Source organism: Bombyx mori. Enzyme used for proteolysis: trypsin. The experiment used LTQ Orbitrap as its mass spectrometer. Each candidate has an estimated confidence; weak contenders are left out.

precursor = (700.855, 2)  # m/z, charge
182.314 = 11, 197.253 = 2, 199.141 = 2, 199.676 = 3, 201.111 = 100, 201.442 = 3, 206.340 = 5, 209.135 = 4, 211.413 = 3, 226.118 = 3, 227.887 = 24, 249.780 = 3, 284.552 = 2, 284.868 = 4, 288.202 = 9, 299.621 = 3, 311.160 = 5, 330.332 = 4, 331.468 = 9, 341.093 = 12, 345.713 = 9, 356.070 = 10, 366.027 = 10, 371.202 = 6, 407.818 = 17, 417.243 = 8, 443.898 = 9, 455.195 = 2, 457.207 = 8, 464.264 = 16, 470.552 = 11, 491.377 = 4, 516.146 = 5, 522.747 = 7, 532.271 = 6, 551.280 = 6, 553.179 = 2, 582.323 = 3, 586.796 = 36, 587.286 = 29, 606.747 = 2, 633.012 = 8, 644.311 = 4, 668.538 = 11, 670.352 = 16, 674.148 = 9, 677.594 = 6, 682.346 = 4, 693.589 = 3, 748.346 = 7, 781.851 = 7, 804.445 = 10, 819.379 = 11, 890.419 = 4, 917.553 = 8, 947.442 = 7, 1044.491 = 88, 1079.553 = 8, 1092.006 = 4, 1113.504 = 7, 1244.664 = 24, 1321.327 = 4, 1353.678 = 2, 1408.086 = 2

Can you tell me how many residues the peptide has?
A total of 13 residues.

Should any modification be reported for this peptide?
None.

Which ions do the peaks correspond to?
int(PGA) at 226.118; y(2) at 288.202; y(3) at 417.243; y(10)++ at 522.747; y(4) at 532.271; b(6) at 582.323; y(11)++ at 586.796; y(12)++ at 644.311; y(6) at 748.346; y(7) at 819.379; y(8) at 890.419; y(9) at 947.442; y(10) at 1044.491; b(11) at 1113.504

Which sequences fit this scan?
#1 IDKPGAASEDELR, confident